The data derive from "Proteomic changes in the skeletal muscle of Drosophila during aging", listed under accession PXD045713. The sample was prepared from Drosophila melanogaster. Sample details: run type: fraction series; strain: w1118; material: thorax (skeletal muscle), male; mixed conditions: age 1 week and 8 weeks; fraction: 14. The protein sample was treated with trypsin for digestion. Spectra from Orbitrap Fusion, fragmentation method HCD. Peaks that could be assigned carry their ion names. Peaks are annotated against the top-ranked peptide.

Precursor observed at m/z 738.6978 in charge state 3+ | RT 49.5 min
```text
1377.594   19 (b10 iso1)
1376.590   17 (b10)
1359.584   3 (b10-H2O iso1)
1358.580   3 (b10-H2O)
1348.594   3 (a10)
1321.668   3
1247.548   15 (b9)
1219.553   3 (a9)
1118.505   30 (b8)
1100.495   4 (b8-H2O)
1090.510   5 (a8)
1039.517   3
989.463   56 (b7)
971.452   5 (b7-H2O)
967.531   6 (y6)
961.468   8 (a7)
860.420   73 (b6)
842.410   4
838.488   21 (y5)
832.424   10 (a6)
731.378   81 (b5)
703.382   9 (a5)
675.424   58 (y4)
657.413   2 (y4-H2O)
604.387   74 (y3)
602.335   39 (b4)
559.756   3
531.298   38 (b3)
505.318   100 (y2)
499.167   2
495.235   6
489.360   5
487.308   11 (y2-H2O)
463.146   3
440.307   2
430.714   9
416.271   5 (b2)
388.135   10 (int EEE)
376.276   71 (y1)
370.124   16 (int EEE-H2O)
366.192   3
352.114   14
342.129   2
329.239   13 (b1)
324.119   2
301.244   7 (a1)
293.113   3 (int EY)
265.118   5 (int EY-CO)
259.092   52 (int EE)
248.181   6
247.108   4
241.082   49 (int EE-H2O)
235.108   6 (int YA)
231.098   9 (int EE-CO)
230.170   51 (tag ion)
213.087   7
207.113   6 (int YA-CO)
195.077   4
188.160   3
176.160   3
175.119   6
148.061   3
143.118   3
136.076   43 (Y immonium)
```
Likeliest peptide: [TMT6plex]-VSDAEEEEEEYAVEK[TMT6plex]
Confidence in the match: 99%
Alternatives: none
Chemical formula: C89[13C]8H150N18[15N]2O38
Mass error: +3.9 ppm
Backbone bonds with an ion: 14 of 14
Order not fixed by the main ion series: none